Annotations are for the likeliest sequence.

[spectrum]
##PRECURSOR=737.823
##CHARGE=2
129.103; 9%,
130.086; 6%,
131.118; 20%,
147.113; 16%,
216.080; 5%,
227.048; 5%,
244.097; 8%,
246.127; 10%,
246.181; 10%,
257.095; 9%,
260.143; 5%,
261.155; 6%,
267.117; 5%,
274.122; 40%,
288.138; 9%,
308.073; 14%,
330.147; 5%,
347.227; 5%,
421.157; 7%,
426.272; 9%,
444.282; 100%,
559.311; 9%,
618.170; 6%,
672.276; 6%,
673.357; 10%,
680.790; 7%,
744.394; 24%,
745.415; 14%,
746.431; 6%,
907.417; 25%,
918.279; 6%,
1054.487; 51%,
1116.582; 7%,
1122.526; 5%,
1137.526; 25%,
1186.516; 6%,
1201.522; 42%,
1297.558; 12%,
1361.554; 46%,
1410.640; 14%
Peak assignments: [(147.113, "y1"), (246.181, "y2"), (347.227, "y3"), (444.282, "y4"), (559.311, "y5"), (673.357, "y6"), (744.394, "y7"), (907.417, "y8"), (1054.487, "y9"), (1201.522, "y10"), (1361.554, "y11"), (274.122, "b2"), (421.157, "b3"), (129.103, "y1-18"), (130.086, "y1-17"), (426.272, "y4-18"), (1137.526, "y10-64"), (1297.558, "y11-64"), (672.276, "y11-18^2+"), (246.127, "a2"), (308.073, "C[+57.0215]M[+15.9949] internal"), (618.170, "C[+57.0215]M[+15.9949]FM[+31.9898] internal")]
Proposed sequence: IC[+57.0215]M[+15.9949]FM[+31.9898]ANDPTVK (0.90)
Modified residues: carbamidomethylation on C2, oxidation on M3 and dioxidation on M5
Calculated monoisotopic mass: 1473.6302 Da
Matched intensity: 77%
Backbone bonds with an ion: 11 of 11
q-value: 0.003
Measured neutral mass: 1473.631 Da

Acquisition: The analysed material came from Arabidopsis thaliana. The sample: strain: Col-0; material: root; treatment: biotin 150 µM, 1 h; extract: streptavidin pull-down of biotinylated proteins. Enzymatic digestion was performed using trypsin. The data come from Q Exactive HF. Charge deconvolution was applied to those fragments whose charge was readable.